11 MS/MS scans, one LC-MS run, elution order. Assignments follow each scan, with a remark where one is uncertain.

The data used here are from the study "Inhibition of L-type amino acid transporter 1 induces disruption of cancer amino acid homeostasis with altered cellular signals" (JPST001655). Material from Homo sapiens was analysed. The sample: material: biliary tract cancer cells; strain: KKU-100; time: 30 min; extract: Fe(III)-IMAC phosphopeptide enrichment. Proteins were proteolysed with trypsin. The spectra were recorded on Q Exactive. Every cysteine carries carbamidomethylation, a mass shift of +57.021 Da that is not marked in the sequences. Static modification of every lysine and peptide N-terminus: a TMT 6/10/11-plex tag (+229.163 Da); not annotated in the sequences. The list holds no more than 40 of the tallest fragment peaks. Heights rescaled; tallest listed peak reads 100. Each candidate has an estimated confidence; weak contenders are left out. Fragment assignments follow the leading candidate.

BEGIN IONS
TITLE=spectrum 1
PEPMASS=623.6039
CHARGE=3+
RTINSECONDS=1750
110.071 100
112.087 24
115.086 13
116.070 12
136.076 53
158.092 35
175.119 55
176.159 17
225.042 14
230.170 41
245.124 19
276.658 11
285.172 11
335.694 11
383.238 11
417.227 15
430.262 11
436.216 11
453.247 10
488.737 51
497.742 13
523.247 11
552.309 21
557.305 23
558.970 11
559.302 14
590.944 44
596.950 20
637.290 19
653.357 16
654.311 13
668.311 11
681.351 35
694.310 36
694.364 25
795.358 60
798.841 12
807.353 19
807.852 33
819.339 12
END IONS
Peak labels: 175.12 is y1 +R | 436.22 is y4 +SSS | 523.25 is y5 +S | 637.29 is y7 +GG | 694.31 is y8 +G | 795.36 is y9 +T | 158.09 is y1-NH3 | 245.12 is y2-NH3 | 285.17 is b4-H3PO4^2 | 488.74 is b7-H3PO4^2 | 668.31 is b12-H3PO4^2 | 590.94 is precursor-H3PO4^3 | 112.09 is imm. R-NH3 | 136.08 is imm. Y | 230.17 is tag ion
Potential peptides:
1. GGS[Phospho]REYDTGGGSSSSR (90%)

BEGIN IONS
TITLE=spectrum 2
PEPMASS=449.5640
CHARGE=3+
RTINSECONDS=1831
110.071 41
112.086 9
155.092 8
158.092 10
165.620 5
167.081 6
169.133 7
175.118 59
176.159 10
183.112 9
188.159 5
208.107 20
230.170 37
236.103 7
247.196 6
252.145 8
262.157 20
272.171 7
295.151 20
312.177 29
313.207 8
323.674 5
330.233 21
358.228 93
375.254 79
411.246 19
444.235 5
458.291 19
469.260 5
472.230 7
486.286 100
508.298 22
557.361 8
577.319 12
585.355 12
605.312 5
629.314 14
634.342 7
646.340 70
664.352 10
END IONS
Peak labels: 175.12 is y1 +R | 312.18 is y2 +H | 411.25 is y3 +V | 508.30 is y4 +P | 358.23 is b1 +Q | 486.29 is b2 +Q | 585.36 is b3 +V | 158.09 is y1-NH3 | 295.15 is y2-NH3 | 577.32 is y5-H3PO4 | 664.35 is y6-H3PO4 | 469.26 is b2-NH3 | 330.23 is a1 | 458.29 is a2 | 557.36 is a3 | 110.07 is imm. H | 112.09 is imm. R-NH3 | 230.17 is tag ion
Potential peptides:
1. QQVSS[Phospho]PVHR (95%)
2. QQVS[Phospho]SPVHR (5%)

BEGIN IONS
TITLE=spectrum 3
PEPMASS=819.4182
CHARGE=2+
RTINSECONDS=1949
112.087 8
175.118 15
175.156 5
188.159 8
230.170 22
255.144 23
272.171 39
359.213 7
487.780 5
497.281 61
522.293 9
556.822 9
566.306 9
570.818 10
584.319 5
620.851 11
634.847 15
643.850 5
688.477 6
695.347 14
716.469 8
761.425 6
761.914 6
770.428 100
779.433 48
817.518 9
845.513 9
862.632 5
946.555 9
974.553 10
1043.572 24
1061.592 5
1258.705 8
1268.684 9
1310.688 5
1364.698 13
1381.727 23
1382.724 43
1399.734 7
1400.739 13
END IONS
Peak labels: 175.12 is y1 +R | 272.17 is y2 +P | 497.28 is y4 +PQ | 359.21 is b1 +E | 716.47 is b2 +K | 845.51 is b3 +E | 974.55 is b4 +E | 487.78 is b4^2 | 255.14 is y2-NH3 | 566.31 is y5-H3PO4 | 695.35 is y6-H3PO4 | 1043.57 is b5-H3PO4 | 522.29 is b5-H3PO4^2 | 570.82 is b6-H3PO4^2 | 1268.68 is b7-H3PO4 | 634.85 is b7-H3PO4^2 | 688.48 is a2 | 817.52 is a3 | 946.56 is a4 | 770.43 is precursor-H3PO4^2 | 112.09 is imm. R-NH3 | 230.17 is tag ion
Potential peptides:
1. EKEES[Phospho]PQPR (99%)

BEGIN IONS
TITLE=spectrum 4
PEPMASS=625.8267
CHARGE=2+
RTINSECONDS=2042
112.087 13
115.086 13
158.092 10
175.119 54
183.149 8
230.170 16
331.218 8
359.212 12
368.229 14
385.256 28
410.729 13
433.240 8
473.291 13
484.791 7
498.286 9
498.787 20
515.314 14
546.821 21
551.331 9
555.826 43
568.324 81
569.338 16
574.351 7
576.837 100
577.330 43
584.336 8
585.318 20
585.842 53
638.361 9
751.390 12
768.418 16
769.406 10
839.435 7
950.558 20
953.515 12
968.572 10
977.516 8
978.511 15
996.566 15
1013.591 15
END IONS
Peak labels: 175.12 is y1 +R | 385.26 is y3 +PL | 569.34 is y5 +PS | 359.21 is b1 +E | 515.31 is b2 +R | 158.09 is y1-NH3 | 368.23 is y3-NH3 | 551.33 is y5-H2O | 638.36 is y6-H3PO4 | 498.29 is b2-NH3 | 584.34 is b3-H3PO4 | 768.42 is b5-H3PO4 | 433.24 is b6-H3PO4^2 | 331.22 is a1 | 576.84 is precursor-H3PO4^2 | 112.09 is imm. R-NH3 | 230.17 is tag ion
Potential peptides:
1. ERS[Phospho]PSPLR (55%)
2. ERSPS[Phospho]PLR (40%)

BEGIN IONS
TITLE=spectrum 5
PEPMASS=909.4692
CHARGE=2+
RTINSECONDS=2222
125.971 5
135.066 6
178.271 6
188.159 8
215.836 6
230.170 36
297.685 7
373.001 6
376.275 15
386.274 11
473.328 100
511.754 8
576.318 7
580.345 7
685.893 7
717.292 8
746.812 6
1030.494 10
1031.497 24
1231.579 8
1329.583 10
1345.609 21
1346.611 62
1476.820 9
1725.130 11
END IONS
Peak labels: 376.28 is y1 +K | 473.33 is y2 +P | 386.27 is b1 +R | 1030.49 is b7 | 1345.61 is b10 +EAD | 230.17 is tag ion
Potential peptides:
1. RAAEEEDEADPK (90%)

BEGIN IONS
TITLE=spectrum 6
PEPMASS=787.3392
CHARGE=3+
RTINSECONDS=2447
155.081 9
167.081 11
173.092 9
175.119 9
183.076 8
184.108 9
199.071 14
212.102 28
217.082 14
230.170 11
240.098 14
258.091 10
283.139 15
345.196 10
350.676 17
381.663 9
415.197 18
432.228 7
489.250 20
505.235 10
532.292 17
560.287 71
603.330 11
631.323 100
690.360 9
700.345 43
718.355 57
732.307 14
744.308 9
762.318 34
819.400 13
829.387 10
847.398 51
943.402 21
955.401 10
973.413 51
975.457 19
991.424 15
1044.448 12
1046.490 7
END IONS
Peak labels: 175.12 is y1 +R | 345.20 is b1 +D | 432.23 is b2 +S | 489.25 is b3 +G | 560.29 is b4 +A | 631.32 is b5 +A | 718.36 is b6 +S | 847.40 is b7 +E | 975.46 is b8 +Q | 1046.49 is b9 +A | 505.24 is y5-H3PO4 | 762.32 is y7-H3PO4 | 381.66 is y7-H3PO4^2 | 973.41 is y9-H3PO4 | 1044.45 is y10-H3PO4 | 700.35 is b6-H2O | 829.39 is b7-H2O | 532.29 is a4 | 603.33 is a5 | 690.36 is a6 | 819.40 is a7 | 155.08 is internal AT-H2O | 173.09 is internal AT | 184.11 is internal PN-CO | 199.07 is internal SE-H2O | 212.10 is internal PN | 217.08 is internal SE | 258.09 is internal PC | 283.14 is internal APN | 230.17 is tag ion
Potential peptides:
1. DSGAASEQATAAPNPCSS[Phospho]SSR (25%)
2. DSGAASEQATAAPNPCS[Phospho]SSSR (25%)
3. DSGAASEQATAAPNPCSSSS[Phospho]R (25%)
4. DSGAASEQATAAPNPCSSS[Phospho]SR (25%)

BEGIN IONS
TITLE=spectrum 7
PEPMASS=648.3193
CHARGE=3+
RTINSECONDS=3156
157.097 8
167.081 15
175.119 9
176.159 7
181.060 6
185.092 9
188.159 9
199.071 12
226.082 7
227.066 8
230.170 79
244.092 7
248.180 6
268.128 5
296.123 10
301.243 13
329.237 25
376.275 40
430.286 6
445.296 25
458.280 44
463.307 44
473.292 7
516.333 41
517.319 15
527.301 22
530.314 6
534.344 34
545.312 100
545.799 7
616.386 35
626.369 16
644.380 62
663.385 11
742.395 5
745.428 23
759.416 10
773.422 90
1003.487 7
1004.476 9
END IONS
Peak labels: 376.28 is y1 +K | 463.31 is y2 +S | 534.34 is y3 +A | 663.39 is y4 +E | 329.24 is b1 +V | 458.28 is b2 +E | 545.31 is b3 +S | 644.38 is b4 +V | 773.42 is b5 +E | 445.30 is y2-H2O | 516.33 is y3-H2O | 759.42 is y5-H2O | 527.30 is b3-H2O | 626.37 is b4-H2O | 301.24 is a1 | 430.29 is a2 | 517.32 is a3 | 616.39 is a4 | 745.43 is a5 | 226.08 is internal EN-H2O | 244.09 is internal EN | 230.17 is tag ion
Potential peptides:
1. VESVEPS[Phospho]ENEASK (98%)

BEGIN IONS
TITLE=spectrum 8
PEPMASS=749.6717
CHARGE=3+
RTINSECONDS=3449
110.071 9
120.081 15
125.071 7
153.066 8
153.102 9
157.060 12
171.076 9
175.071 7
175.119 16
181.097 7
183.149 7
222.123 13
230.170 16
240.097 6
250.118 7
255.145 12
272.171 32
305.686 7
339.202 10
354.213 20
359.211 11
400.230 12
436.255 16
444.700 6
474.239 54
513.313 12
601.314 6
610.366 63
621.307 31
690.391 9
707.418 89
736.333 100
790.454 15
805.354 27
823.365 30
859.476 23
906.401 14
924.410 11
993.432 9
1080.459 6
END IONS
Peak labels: 175.12 is y1 +R | 272.17 is y2 +P | 400.23 is y3 +Q | 513.31 is y4 +L | 610.37 is y5 +P | 305.69 is y5^2 | 707.42 is y6 +P | 354.21 is y6^2 | 359.21 is b1 +E | 474.24 is b2 +D | 621.31 is b3 +F | 736.33 is b4 +D | 823.37 is b5 +S | 924.41 is b6 +T | 255.15 is y2-NH3 | 690.39 is y6-NH3 | 790.45 is y7-H3PO4 | 805.35 is b5-H2O | 906.40 is b6-H2O | 993.43 is b7-H2O | 1080.46 is b8-H2O | 157.06 is internal SS-H2O | 175.07 is internal SS | 339.20 is internal PLQ | 436.26 is internal PPLQ | 120.08 is imm. F | 230.17 is tag ion
Potential peptides:
1. EDFDSTSSSSST[Phospho]PPLQPR (80%)

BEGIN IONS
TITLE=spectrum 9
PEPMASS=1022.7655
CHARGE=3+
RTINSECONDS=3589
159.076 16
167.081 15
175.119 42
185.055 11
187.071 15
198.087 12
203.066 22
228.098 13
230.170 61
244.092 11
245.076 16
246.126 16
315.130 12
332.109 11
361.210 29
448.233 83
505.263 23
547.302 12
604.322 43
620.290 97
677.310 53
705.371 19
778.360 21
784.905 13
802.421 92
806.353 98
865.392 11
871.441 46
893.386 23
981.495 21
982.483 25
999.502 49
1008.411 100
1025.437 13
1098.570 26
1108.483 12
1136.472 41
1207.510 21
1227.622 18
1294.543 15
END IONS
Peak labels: 175.12 is y1 +R | 448.23 is y3 +CL | 547.30 is y4 +V | 604.32 is y5 +G | 705.37 is y6 +T | 802.42 is y7 +P | 361.21 is b1 +M | 505.26 is b3 +GS | 620.29 is b4 +D | 677.31 is b5 +G | 806.35 is b6 +E | 893.39 is b7 +S | 1008.41 is b8 +D | 1136.47 is b9 +Q | 1207.51 is b10 +A | 1294.54 is b11 +S | 871.44 is y8-H3PO4 | 999.50 is y9-H3PO4 | 1098.57 is y10-H3PO4 | 1227.62 is y11-H3PO4 | 778.36 is a6 | 865.39 is a7 | 1108.48 is a9 | 159.08 is internal AS | 185.06 is internal SD-H2O | 187.07 is internal GE | 203.07 is internal SD | 244.09 is internal DQ | 245.08 is internal DE | 315.13 is internal DQA | 332.11 is internal ESD | 230.17 is tag ion
Potential peptides:
1. MGSDGESDQASGTSSDEVQS[Phospho]PTGVCLR (99%)

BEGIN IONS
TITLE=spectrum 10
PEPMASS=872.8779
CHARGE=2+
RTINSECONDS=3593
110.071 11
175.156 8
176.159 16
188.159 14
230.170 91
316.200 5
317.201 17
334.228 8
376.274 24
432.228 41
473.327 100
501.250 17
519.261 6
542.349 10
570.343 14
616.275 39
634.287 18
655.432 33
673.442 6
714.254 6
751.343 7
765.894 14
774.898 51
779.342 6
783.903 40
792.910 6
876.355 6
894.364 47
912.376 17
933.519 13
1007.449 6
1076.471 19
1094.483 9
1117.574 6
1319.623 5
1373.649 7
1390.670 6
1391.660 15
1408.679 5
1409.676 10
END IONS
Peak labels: 376.27 is y1 +K | 473.33 is y2 +P | 317.20 is b1 +S | 432.23 is b2 +D | 714.25 is b4 +S[Phospho]D | 542.35 is y3-H3PO4 | 655.43 is y4-H3PO4 | 933.52 is y6-H3PO4 | 501.25 is b3-H3PO4 | 616.28 is b4-H3PO4 | 779.34 is b5-H3PO4 | 894.36 is b6-H3PO4 | 1007.45 is b7-H3PO4 | 230.17 is tag ion
Potential peptides:
1. SDS[Phospho]DYDLS[Phospho]PK (99%)

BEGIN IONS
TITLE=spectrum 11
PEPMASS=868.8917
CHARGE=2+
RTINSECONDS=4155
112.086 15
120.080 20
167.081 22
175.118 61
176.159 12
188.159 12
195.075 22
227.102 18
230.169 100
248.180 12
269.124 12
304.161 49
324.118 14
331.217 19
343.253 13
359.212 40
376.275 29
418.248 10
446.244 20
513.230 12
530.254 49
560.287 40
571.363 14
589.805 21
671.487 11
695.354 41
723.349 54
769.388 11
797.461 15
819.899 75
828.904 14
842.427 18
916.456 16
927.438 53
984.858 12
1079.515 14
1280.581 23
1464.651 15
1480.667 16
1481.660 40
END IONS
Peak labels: 175.12 is y1 +R | 304.16 is y2 +E | 530.25 is y4 +PE | 359.21 is b1 +E | 446.24 is b2 +S | 560.29 is b3 +N | 723.35 is b4 +Y | 927.44 is b6 +FG | 513.23 is y4-NH3 | 769.39 is y7-H3PO4 | 916.46 is y8-H3PO4 | 1079.52 is y9-H3PO4 | 1280.58 is y11-H3PO4 | 331.22 is a1 | 418.25 is a2 | 695.35 is a4 | 819.90 is precursor-H3PO4^2 | 227.10 is internal PE | 112.09 is imm. R-NH3 | 120.08 is imm. F | 230.17 is tag ion
Potential peptides:
1. ESNYFGLS[Phospho]PEER (99%)